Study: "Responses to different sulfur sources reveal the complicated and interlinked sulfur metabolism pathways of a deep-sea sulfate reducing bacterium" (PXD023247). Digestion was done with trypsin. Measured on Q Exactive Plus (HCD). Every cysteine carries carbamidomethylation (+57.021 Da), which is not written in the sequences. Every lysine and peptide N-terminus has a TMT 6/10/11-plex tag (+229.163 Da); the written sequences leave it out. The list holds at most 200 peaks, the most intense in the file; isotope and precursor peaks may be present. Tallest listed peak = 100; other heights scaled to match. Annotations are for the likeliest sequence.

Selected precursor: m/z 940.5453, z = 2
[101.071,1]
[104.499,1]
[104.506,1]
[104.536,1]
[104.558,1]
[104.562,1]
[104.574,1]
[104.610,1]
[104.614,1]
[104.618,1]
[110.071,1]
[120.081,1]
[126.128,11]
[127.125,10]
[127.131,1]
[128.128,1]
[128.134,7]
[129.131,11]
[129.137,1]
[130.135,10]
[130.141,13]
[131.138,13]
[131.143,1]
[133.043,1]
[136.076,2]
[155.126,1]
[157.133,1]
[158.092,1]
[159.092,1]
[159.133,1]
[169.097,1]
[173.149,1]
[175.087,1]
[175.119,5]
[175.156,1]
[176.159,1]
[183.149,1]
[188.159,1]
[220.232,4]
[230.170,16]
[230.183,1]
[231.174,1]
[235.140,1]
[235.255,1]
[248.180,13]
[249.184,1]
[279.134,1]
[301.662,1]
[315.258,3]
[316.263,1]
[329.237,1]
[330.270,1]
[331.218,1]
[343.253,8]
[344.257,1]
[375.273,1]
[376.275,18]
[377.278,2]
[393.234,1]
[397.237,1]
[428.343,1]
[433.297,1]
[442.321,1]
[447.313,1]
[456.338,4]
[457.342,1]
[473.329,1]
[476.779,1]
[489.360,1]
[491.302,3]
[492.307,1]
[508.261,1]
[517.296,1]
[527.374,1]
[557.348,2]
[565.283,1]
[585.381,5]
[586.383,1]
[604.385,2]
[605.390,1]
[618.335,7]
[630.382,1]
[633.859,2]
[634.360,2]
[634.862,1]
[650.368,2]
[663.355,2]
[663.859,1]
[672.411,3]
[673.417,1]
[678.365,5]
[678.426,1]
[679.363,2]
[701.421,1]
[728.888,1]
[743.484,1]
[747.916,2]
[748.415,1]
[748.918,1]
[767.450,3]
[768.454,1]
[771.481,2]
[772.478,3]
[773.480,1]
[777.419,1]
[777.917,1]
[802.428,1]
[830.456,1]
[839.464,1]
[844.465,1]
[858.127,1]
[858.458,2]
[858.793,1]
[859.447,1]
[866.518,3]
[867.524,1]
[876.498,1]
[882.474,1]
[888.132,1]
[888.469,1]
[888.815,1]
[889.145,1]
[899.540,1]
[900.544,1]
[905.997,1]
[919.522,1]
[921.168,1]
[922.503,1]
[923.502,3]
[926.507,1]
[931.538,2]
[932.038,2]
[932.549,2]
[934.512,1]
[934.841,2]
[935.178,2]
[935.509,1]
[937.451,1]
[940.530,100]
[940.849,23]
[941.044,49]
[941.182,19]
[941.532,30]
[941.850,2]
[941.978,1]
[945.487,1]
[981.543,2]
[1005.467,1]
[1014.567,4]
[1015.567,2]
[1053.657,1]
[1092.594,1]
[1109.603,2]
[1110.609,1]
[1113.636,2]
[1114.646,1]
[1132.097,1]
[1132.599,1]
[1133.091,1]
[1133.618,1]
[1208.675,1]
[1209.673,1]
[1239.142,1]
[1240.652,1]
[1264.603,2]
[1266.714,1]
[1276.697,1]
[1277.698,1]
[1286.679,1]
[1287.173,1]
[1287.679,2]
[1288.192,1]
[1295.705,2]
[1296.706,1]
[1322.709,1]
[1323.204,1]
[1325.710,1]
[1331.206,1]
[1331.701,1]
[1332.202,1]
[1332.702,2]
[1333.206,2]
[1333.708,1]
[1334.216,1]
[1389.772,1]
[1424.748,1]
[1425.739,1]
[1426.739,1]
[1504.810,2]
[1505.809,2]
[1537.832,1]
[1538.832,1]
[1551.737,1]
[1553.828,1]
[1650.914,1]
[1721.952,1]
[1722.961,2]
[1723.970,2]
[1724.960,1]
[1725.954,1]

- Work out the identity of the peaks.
  immonium Q 101.07; reporter ion 126.13; reporter ion 127.13; reporter ion 127.13; reporter ion 128.13; reporter ion 128.13; reporter ion 129.13; reporter ion 129.14; reporter ion 130.14; reporter ion 130.14; reporter ion 131.14; reporter ion 131.14; immonium Y 136.08; cleaved tag 230.17; cleaved tag+i 231.17; a(1) 315.26; a(1)+i 316.26; b(1) 343.25; b(1)+i 344.26; y(1) 376.28; y(1)+i 377.28; a(2) 428.34; b(2) 456.34; b(2)+i 457.34; y(2) 491.30; y(2)+i 492.31; b(3) 585.38; b(3)+i 586.38; y(3) 604.39; y(3)+i 605.39; b(4) 672.41; b(4)+i 673.42; a(5) 743.48; y(4) 767.45; y(4)+i 768.45; b(5) 771.48; y(5) 866.52; y(5)+i 867.52; b(6) 899.54; b(6)+i 900.54; precursor-H2O^2 931.54; precursor-H2O^2+i 932.04; y(6) 981.54; b(7) 1014.57; b(7)+i 1015.57; y(7) 1109.60; y(7)+i 1110.61; b(8) 1113.64; b(8)+i 1114.65; y(8) 1208.68; y(8)+i 1209.67; b(9) 1276.70; b(9)+i 1277.70; y(9) 1295.71; y(9)+i 1296.71; b(10) 1389.77; y(10) 1424.75; y(10)+i 1425.74; y(10)+2i 1426.74; b(11) 1504.81; b(11)+i 1505.81; y(11) 1537.83; y(11)+i 1538.83

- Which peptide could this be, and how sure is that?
  LIQ[Deamidated]SVQDVYLDK
Assignment confidence: confident, 99%

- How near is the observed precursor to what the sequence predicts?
  Calculated m/z: 940.5427; error: +2.8 ppm.

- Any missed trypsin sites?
  No.